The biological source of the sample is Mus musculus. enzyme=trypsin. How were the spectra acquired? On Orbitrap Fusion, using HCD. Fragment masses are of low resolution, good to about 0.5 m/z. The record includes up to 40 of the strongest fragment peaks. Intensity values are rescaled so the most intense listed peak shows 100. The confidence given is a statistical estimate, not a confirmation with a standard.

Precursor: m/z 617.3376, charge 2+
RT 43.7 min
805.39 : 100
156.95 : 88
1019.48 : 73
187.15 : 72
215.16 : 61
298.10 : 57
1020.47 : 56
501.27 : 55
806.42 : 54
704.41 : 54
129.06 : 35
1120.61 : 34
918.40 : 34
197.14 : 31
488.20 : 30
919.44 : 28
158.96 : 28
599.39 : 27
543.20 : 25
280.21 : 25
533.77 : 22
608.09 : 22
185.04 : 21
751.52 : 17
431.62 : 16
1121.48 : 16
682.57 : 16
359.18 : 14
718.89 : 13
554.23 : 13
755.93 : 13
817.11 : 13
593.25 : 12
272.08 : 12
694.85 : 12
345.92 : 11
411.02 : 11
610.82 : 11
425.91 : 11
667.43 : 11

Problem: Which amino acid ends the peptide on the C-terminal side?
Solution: It is leucine or isoleucine (L/I).

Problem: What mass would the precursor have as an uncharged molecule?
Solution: It comes to 1232.661 Da, via (m/z − 1.00728) × 2.

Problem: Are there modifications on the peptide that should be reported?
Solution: None.

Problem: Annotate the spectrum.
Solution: 185.04: y2-H2O, 187.15: a2, 197.14: b2-H2O, 215.16: b2, 298.10: b3-H2O, 359.18: y3, 488.20: y4, 599.39: b6-H2O or y5-H2O, 704.41: y6, 805.39: y7, 806.42: y7 13C, 918.40: y8, 1019.48: y9, 1020.47: y9 13C, 1120.61: y10, 1121.48: y10 13C

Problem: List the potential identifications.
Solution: ITTLTSEERAL - confident, 99%

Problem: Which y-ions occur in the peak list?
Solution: y3, y4, y6, y7, y8, y9 and y10.

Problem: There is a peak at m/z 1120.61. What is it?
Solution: The ion observed at m/z 1120.61 is y10. It represents the last 10 residues (TTLTSEERAL), charge 1+.

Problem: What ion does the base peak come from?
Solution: Ion y7 is the peak at m/z 805.39: the last 7 residues (TSEERAL), charge 1+.